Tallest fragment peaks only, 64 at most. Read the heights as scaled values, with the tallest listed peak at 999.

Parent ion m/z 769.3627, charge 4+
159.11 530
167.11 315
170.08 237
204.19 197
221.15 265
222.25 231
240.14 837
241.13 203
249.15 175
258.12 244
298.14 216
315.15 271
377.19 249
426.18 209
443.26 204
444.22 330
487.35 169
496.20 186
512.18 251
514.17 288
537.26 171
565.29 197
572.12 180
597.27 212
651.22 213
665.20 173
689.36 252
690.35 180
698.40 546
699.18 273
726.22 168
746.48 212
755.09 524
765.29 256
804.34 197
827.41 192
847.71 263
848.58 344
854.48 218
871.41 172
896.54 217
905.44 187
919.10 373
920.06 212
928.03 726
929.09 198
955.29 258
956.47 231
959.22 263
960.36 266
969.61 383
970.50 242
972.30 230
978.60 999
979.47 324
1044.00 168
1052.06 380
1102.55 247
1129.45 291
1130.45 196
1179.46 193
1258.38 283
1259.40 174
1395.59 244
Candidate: EKWQQGNTFTC(cam)SVLHEGLH(cam)NHHTEK
Certainty: likely, 70%
Runners-up: other - unlikely, 30%
Observed mass: 3073.422 Da
Annotation:
159.11 530 W immonium
167.11 315 unknown
170.08 237 unknown
204.19 197 unknown
221.15 265 unknown
222.25 231 unknown
240.14 837 b2-H2O
241.13 203 unknown
249.15 175 unknown
258.12 244 unknown
298.14 216 unknown
315.15 271 unknown
377.19 249 y3
426.18 209 b3-H2O
443.26 204 unknown
444.22 330 b3
487.35 169 unknown
496.20 186 y4-H2O
512.18 251 unknown
514.17 288 y4
537.26 171 unknown
565.29 197 y9^2
572.12 180 b4
597.27 212 unknown
651.22 213 y5
665.20 173 unknown
689.36 252 unknown
690.35 180 unknown
698.40 546 y11^2
699.18 273 unknown
726.22 168 unknown
746.48 212 unknown
755.09 524 y12^2
765.29 256 y6
804.34 197 y13^2
827.41 192 unknown
847.71 263 y14^2
848.58 344 unknown
854.48 218 unknown
871.41 172 b7
896.54 217 unknown
905.44 187 unknown
919.10 373 unknown
920.06 212 unknown
928.03 726 y15^2
929.09 198 unknown
955.29 258 b8-NH3
956.47 231 unknown
959.22 263 y7
960.36 266 unknown
969.61 383 y16-H2O^2
970.50 242 unknown
972.30 230 b8
978.60 999 y16^2
979.47 324 unknown
1044.00 168 unknown
1052.06 380 y17^2
1102.55 247 y18^2
1129.45 291 y9
1130.45 196 y9+i
1179.46 193 unknown
1258.38 283 y10
1259.40 174 y10+i
1395.59 244 y11

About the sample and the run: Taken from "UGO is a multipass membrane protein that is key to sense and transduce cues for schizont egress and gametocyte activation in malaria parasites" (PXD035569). Material from Plasmodium berghei ANKA was analysed. Co-immunoprecipitation from purified gametocytes, on-bead trypsin digestion; nanoLC (Easy nLC1200) ESI-MS/MS on Orbitrap Fusion Lumos, data-dependent acquisition, MS1 at 120000 resolution, 3 s cycle. The sample: strain: ANKA; material: purified gametocytes; extract: co-immunoprecipitation, on-bead trypsin digest. Enzymatic digestion was performed using trypsin. Instrument of acquisition: Orbitrap Fusion Lumos. Fragment tolerance: 0.5 m/z.